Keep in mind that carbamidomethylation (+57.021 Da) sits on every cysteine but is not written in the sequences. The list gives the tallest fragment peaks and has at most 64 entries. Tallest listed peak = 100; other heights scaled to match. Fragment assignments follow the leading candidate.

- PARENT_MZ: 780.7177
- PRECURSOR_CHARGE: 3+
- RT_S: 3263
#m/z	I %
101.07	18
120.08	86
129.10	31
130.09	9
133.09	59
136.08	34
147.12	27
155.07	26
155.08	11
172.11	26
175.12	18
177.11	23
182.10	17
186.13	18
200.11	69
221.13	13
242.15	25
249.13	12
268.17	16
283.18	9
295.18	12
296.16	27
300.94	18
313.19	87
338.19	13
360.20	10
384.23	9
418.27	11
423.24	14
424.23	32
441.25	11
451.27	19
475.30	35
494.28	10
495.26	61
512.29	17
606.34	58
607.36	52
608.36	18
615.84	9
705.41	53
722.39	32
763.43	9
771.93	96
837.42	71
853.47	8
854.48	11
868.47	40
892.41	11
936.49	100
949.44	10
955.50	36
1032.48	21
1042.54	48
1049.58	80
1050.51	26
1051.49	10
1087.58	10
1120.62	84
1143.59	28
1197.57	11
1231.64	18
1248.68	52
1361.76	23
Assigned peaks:
immonium F 120.08
y1-H2O 129.10
y1-NH3 130.09
immonium Y 136.08
y1 147.12
b2 186.13
y4 418.27
y5 475.30
y6 606.34
y7 705.41
y8 868.47
b8 892.41
b9 949.44
y9 955.50
b10-H2O 1032.48
y10 1042.54
y11 1143.59
b11 1197.57
Match: GKFEDDSLGTFTSSYVMGSAIK
Confidence: 0.99
Formula: C103H158N24O36S
Precursor mass error: +13.7 ppm
Cleavages seen: 12 of 21
Probable second peptide in the scan: QAIQALVDDGVLYR (2+), giving y1 175.12, b2 200.11, b3 313.19, y2 338.19, b4 441.25, y3 451.27, b5 512.29, y5 607.36, y6 722.39, y7 837.42, y8 936.49, y9 1049.58, y10 1120.62, y11 1248.68, y12 1361.76

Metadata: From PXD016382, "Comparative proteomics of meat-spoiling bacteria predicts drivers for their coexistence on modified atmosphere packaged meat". Experimental condition: material: bacterial cells; medium: meat simulation medium; time: exponential growth phase. Enzyme used for proteolysis: trypsin. The fragmentation method was HCD, and the measurements were made on Q Exactive HF-X.